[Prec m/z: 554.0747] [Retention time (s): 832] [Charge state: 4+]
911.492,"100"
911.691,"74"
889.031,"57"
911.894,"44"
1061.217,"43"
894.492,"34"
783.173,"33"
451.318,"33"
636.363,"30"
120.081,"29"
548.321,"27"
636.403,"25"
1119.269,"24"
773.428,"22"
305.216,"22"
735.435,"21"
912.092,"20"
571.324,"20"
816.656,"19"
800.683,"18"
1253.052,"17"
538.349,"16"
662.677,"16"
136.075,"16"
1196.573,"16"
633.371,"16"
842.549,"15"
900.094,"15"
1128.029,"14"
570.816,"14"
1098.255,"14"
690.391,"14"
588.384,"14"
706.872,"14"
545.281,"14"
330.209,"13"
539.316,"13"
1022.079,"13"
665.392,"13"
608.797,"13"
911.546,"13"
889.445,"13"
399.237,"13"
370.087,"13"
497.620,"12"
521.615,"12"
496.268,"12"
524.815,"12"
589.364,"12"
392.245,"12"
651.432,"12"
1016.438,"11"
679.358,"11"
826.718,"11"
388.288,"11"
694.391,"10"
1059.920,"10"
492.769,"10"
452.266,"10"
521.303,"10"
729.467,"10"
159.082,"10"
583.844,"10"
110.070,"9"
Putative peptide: [TMTpro]-SPFVVNVAPPLDLSK[TMTpro] plus a sodium ion in place of a proton (+21.982 Da), site not determined - fairly high
Measured neutral mass: 2212.270 Da
Ions assigned:
120.081 imm F
392.245 b1+
451.318 y1+
538.349 y2+
539.316 y7-H2O++
548.321 y7++
633.371 y9++
636.363 b3+
651.432 y3+
690.391 y10++
735.435 b4+

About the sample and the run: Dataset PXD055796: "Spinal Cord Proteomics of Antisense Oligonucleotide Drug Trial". The biological source of the sample is Homo sapiens. Urea lysis, LysC/trypsin digestion, HLB desalting, TMT labelling with a pooled internal standard per batch, high-pH reversed-phase offline fractionation, nano C18 180-min gradient, data-dependent HCD MS/MS on Orbitrap Astral. Conditions of this sample: run type: fraction series; material: spinal cord tissue; extract: high-pH reversed-phase peptide fraction; fraction: 28. Protease for the digest: trypsin. Setup: Orbitrap Astral, HCD.